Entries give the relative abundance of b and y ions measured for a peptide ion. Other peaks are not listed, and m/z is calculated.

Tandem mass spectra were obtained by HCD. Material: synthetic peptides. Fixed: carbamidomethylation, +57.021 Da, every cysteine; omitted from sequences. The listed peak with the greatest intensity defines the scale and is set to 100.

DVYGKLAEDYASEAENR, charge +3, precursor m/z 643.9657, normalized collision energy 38
[175.12, 36%] <y1>
[215.10, 25%] <b2>
[289.16, 48%] <y2>
[378.17, 7%] <b3>
[418.20, 21%] <y3>
[435.19, 5%] <b4>
[489.24, 72%] <y4>
[563.28, 6%] <b5>
[618.28, 31%] <y5>
[676.37, 11%] <b6>
[705.32, 100%] <y6>
[747.40, 7%] <b7>
[776.35, 52%] <y7>
[876.45, 6%] <b8>
[939.42, 16%] <y8>
[991.47, 28%] <b9>
[1054.44, 9%] <y9>
[1183.49, 8%] <y10>
[1254.52, 15%] <y11>
[1367.61, 7%] <y12>

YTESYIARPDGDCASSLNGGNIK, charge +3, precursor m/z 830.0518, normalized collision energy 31
[147.11, 26%] <y1>
[260.20, 15%] <y2>
[265.12, 63%] <b2>
[374.24, 8%] <y3>
[394.16, 8%] <b3>
[431.26, 10%] <y4>
[481.19, 16%] <b4>
[488.28, 29%] <y5>
[602.33, 43%] <y6>
[715.41, 25%] <y7>
[752.84, 14%] <y15 2+>
[802.44, 39%] <y8>
[830.89, 60%] <y16 2+>
[866.41, 82%] <y17 2+>
[889.47, 49%] <y9>
[922.95, 88%] <y18 2+>
[960.51, 24%] <y10>
[984.48, 22%] <b8>
[1004.48, 64%] <y19 2+>
[1048.00, 96%] <y20 2+>
[1112.52, 100%] <y21 2+>
[1120.54, 13%] <y11>
[1163.04, 32%] <y22 2+>
[1292.59, 18%] <y13>
[1504.67, 8%] <y15>

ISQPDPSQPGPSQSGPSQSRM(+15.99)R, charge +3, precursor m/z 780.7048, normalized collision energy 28
[201.12, 8%] <b2>
[329.18, 28%] <b3>
[426.23, 2%] <b4>
[511.25, 1%] <y9 2+>
[541.26, 6%] <b5>
[667.32, 2%] <y12 2+>
[695.83, 2%] <y13 2+>
[744.35, 74%] <y14 2+>
[780.38, 34%] <y6>
[808.38, 4%] <y15 2+>
[851.90, 5%] <y16 2+>
[853.41, 4%] <b8>
[900.43, 100%] <y17 2+>
[957.94, 9%] <y18 2+>
[1006.47, 87%] <y19 2+>
[1007.48, 28%] <b10>

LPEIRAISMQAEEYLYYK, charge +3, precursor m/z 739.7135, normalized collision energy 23
[147.11, 16%] <y1>
[211.14, 24%] <b2>
[310.18, 29%] <y2>
[340.19, 10%] <b3>
[340.71, 12%] <b6 2+>
[397.25, 18%] <b7 2+>
[440.77, 16%] <b8 2+>
[473.24, 27%] <y3>
[506.29, 18%] <b9 2+>
[570.32, 77%] <b10 2+>
[586.32, 16%] <y4>
[603.79, 28%] <y9 2+>
[605.83, 37%] <b11 2+>
[669.31, 12%] <y10 2+>
[670.36, 32%] <b12 2+>
[680.41, 10%] <b6>
[734.88, 46%] <b13 2+>
[749.39, 39%] <y5>
[793.49, 19%] <b7>
[816.41, 17%] <b14 2+>
[872.95, 13%] <b15 2+>
[878.43, 46%] <y6>
[880.53, 24%] <b8>
[882.93, 32%] <y14 2+>
[939.48, 26%] <y15 2+>
[954.48, 17%] <b16 2+>
[1004.00, 85%] <y16 2+>
[1007.47, 65%] <y7>
[1011.57, 32%] <b9>
[1052.52, 96%] <y17 2+>
[1078.51, 100%] <y8>
[1139.62, 21%] <b10>
[1206.57, 26%] <y9>
[1424.64, 10%] <y11>

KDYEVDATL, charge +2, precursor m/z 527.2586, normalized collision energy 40
[132.10, 100%] <y1>
[233.15, 64%] <y2>
[244.13, 41%] <b2>
[268.62, 1%] <b4 2+>
[304.19, 1%] <y3>
[318.16, 1%] <b5 2+>
[375.67, 1%] <b6 2+>
[407.19, 16%] <b3>
[411.19, 1%] <b7 2+>
[461.71, 1%] <b8 2+>
[536.24, 33%] <b4>
[635.30, 29%] <b5>
[750.33, 45%] <b6>
[821.37, 10%] <b7>
[922.42, 2%] <b8>

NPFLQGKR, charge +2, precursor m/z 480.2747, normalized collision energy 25
[175.12, 12%] <y1>
[212.10, 11%] <b2>
[301.19, 1%] <y5 2+>
[303.21, 2%] <y2>
[359.17, 17%] <b3>
[360.24, 13%] <y3>
[374.73, 30%] <y6 2+>
[423.25, 100%] <y7 2+>
[472.26, 44%] <b4>
[488.29, 31%] <y4>
[600.31, 3%] <b5>
[601.38, 34%] <y5>
[748.45, 26%] <y6>
[785.43, 1%] <b7>
[845.50, 8%] <y7>

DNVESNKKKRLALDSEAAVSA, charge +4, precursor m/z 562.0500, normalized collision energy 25
[177.09, 91%] <y2>
[230.08, 9%] <b2>
[276.16, 3%] <y3>
[329.15, 2%] <b3>
[458.19, 1%] <b4>
[609.99, 13%] <b16 3+>
[633.67, 73%] <b17 3+>
[657.35, 100%] <b18 3+>
[690.37, 32%] <b19 3+>
[719.38, 16%] <b20 3+>
[806.44, 3%] <b14 2+>
[849.96, 1%] <b15 2+>
[914.48, 11%] <b16 2+>
[950.00, 29%] <b17 2+>
[985.52, 81%] <b18 2+>
[1035.05, 2%] <b19 2+>

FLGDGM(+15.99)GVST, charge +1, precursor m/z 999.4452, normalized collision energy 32
[207.10, 53%] <y2>
[261.16, 100%] <b2>
[318.18, 49%] <b3>
[363.19, 10%] <y4>
[490.23, 57%] <b5>
[510.22, 40%] <y5>
[567.24, 34%] <y6>
[637.27, 71%] <b6>
[694.29, 83%] <b7>
[739.29, 34%] <y8>
[793.35, 69%] <b8>
[852.38, 24%] <y9>
[880.39, 22%] <b9>

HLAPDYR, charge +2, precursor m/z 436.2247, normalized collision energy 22
[175.12, 2%] <y1>
[251.15, 55%] <b2>
[275.63, 1%] <y4 2+>
[322.19, 16%] <b3>
[338.18, 100%] <y2>
[453.21, 1%] <y3>
[534.27, 55%] <b5>
[550.26, 15%] <y4>
[621.30, 61%] <y5>
[697.33, 1%] <b6>
[734.38, 24%] <y6>

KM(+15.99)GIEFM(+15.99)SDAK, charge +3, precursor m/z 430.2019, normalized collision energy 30
[147.11, 56%] <y1>
[218.15, 100%] <y2>
[276.14, 6%] <b2>
[284.13, 6%] <y5 2+>
[333.18, 19%] <y3>
[357.66, 4%] <y6 2+>
[420.21, 83%] <y4>
[446.24, 45%] <b4>
[567.24, 75%] <y5>
[575.29, 64%] <b5>
[722.35, 31%] <b6>

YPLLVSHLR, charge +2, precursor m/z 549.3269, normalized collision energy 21
[175.12, 5%] <y1>
[261.12, 24%] <b2>
[288.20, 4%] <y2>
[362.73, 2%] <y6 2+>
[374.21, 20%] <b3>
[419.27, 23%] <y7 2+>
[425.26, 6%] <y3>
[467.80, 100%] <y8 2+>
[487.29, 24%] <b4>
[512.29, 32%] <y4>
[586.36, 16%] <b5>
[611.36, 48%] <y5>
[673.39, 2%] <b6>
[724.45, 26%] <y6>
[810.45, 2%] <b7>
[837.53, 31%] <y7>
[923.53, 4%] <b8>
[934.58, 4%] <y8>

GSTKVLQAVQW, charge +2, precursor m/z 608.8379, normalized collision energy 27
[145.06, 1%] <b2>
[205.10, 59%] <y1>
[333.16, 75%] <y2>
[357.71, 10%] <b7 2+>
[374.20, 5%] <b4>
[393.23, 29%] <b8 2+>
[432.22, 7%] <y3>
[442.76, 9%] <b9 2+>
[473.27, 21%] <b5>
[503.26, 5%] <y4>
[506.79, 2%] <b10 2+>
[580.33, 1%] <y10 2+>
[586.36, 32%] <b6>
[631.32, 7%] <y5>
[714.41, 38%] <b7>
[744.40, 2%] <y6>
[785.45, 92%] <b8>
[884.52, 100%] <b9>
[971.57, 1%] <y8>
[1012.58, 47%] <b10>
[1072.61, 1%] <y9>